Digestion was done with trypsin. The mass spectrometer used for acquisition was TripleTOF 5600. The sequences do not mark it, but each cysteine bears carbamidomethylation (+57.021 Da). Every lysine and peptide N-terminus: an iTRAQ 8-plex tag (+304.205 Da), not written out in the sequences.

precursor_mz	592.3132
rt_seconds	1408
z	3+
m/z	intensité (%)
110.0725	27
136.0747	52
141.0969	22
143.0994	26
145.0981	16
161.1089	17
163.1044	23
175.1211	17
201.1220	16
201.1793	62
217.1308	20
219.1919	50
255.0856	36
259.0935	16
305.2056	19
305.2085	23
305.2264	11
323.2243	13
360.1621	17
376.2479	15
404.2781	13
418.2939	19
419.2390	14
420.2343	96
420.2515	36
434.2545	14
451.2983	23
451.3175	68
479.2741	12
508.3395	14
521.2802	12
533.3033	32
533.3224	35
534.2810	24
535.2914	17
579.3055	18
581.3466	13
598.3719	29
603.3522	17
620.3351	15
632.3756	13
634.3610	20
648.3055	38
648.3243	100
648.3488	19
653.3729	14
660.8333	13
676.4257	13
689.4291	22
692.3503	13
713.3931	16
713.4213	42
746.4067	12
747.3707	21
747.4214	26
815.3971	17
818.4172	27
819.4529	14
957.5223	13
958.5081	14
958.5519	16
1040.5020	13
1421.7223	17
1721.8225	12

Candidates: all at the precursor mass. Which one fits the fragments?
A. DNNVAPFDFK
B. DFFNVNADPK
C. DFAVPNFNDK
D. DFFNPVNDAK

Final answer: A, DNNVAPFDFK. For the b and y ions, the match counts are 10 for A, 2 for B, 2 for C and 2 for D.

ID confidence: confident, 99%
Peak labels: 451.3175 [y1], 598.3719 [y2], 713.4213 [y3], 957.5223 [y5], 479.2741 [y5++], 420.2343 [b1], 534.2810 [b2], 648.3243 [b3], 747.3707 [b4], 818.4172 [b5], 581.3466 [y2-NH3], 620.3351 [a3], 305.2085 [whole tag], 535.2914 [b2 isotope]